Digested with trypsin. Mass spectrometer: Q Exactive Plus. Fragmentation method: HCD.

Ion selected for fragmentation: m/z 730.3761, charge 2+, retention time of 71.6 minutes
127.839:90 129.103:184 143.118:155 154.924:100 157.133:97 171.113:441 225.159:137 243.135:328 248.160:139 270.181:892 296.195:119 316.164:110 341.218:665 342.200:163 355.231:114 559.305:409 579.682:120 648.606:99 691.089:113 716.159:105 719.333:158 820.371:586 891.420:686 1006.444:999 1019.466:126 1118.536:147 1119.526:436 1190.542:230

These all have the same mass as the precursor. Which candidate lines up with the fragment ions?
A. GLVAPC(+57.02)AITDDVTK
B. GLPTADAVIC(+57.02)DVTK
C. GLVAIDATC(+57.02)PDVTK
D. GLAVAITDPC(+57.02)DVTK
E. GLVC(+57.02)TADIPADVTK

Answer: C
Match counts for b and y ions: 5 for A, 2 for B, 10 for C, 5 for D and 3 for E.

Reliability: confident
Assigned peaks: 129.103 (y1-H2O) | 143.118 (a2) | 171.113 (b2) | 248.160 (y2) | 270.181 (b3) | 341.218 (b4) | 559.305 (y5) | 719.333 (y6) | 820.371 (y7) | 891.420 (y8) | 1006.444 (y9) | 1119.526 (y10)